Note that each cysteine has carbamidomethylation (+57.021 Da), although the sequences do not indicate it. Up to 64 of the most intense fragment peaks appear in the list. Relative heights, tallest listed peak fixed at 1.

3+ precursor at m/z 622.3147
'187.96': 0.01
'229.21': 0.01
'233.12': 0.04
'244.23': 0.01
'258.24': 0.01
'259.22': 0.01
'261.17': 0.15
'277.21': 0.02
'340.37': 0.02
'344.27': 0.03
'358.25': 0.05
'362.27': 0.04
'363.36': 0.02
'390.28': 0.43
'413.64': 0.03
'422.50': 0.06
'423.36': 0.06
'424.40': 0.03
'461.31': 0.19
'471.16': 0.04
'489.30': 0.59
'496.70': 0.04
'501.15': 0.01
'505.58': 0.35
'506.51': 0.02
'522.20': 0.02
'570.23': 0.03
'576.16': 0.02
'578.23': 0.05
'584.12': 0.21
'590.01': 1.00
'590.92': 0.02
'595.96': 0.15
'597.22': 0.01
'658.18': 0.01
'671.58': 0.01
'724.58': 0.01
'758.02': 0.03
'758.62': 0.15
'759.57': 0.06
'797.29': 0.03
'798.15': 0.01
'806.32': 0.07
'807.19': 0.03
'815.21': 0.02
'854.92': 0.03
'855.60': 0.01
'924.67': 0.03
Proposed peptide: RPAQPHRPS(ph)PASSLQR 85%
Modified residues: phosphorylation on S9
Molecular formula: C75H126N29O25P
Calculated monoisotopic mass: 1863.9217 Da
Intensity explained: 11%
From protein: SH3 and PX domain-containing protein 2A (SH3PXD2A, Q5TCZ1)
Taxon: Homo sapiens
Observed mass: 1863.922 Da
Order not fixed by the main ion series: P2-S9, P10-R16
Fragment annotation: 758.02 [y7] | 854.92 [y15++] | 570.23 [y15+++] | 505.58 [b9-H3PO4++] | 815.21 [a7]

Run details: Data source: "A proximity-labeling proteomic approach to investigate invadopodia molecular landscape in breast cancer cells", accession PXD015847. organism=Homo sapiens. Recorded for this sample: strain: MDA-MB-231; material: cells; extract: avidin pulldown of biotinylated proteins. Enzyme used for proteolysis: trypsin. The peptides were measured on LTQ Orbitrap Velos. Low-resolution MS/MS; allow 0.5 m/z on fragment masses.